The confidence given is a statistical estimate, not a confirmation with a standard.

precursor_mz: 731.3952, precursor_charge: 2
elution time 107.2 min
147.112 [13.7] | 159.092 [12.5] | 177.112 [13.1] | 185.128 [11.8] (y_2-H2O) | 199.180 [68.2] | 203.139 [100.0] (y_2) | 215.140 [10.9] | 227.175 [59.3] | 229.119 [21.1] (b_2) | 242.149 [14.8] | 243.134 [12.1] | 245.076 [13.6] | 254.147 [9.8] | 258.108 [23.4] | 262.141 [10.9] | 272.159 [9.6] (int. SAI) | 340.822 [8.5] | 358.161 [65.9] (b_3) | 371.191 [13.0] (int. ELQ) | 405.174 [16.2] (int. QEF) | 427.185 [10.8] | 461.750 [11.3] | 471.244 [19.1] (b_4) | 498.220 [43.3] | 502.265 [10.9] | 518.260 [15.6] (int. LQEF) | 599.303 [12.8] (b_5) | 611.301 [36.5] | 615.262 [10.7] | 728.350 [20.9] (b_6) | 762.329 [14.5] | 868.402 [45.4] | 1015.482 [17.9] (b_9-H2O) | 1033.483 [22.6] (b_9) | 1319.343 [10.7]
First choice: LDELQEFSAIILA 0.99
PTMs: none
Molecular formula: C67H108N14O22
Calculated mass: 1460.7763 Da
Precursor error: -0.3 ppm
Backbone bonds with an ion: 7 of 12
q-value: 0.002
Species: Equus caballus
Neutral mass: 1460.776 Da
Specificity: one end was not made by the enzyme
Order taken from the database: L1-D2, F7-A9, L12-A13

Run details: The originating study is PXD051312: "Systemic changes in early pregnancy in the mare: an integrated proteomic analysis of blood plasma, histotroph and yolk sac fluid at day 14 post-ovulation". This sample is of Equus caballus origin. Proteins were proteolysed with trypsin. Which fragmentation method? HCD.